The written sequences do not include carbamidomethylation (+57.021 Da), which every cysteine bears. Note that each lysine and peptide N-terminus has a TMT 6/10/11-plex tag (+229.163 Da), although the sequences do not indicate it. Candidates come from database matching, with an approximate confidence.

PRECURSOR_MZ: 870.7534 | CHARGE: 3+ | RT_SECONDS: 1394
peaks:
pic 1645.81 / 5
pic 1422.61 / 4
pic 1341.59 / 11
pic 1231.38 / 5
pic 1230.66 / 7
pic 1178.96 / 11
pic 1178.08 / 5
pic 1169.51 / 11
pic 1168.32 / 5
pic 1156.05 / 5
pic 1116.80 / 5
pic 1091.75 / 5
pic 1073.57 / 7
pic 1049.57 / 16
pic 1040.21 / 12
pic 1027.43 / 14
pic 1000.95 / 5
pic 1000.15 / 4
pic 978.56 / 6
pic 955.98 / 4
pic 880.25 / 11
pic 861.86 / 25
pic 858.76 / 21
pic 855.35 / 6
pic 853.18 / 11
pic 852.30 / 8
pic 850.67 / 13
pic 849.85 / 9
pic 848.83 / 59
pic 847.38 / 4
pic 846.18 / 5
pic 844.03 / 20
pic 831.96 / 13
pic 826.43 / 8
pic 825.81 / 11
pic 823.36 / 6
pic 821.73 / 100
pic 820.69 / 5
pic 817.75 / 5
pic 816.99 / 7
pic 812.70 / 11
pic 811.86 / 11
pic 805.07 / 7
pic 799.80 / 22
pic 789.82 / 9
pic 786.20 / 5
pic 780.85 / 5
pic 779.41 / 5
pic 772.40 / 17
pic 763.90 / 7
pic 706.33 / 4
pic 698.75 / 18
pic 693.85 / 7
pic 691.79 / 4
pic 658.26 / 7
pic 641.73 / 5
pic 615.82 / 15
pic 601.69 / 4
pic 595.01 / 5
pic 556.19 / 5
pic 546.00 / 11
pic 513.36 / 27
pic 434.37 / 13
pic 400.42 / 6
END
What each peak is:
- y4, 513.36
- y7++ +PTR, 434.37
- b4, 706.33
- b6 +SS, 880.25
- b12, 1422.61
- b18++, 1049.57
- y16-H3PO4++, 816.99
- b15-H3PO4, 1645.81
- b15-H3PO4++, 823.36
- b18-H3PO4++, 1000.95
- b21-H3PO4++, 1169.51
- a6, 852.30
Interpretation: TSQCSSPSLSASPGS(ph)PTRPQIR
Estimated confidence: 75%

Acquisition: Sample organism: Homo sapiens. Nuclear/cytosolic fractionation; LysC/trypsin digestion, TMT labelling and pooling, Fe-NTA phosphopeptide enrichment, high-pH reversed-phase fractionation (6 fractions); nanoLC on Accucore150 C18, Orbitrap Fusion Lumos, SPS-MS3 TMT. Conditions of this sample: strain: HEK293T; material: cells; extract: phosphopeptide enrichment (Fe-NTA); fraction: 6. The peptides result from digestion with trypsin. Setup: Orbitrap Fusion Lumos, CID. Expect fragment mass errors of up to 0.5 m/z.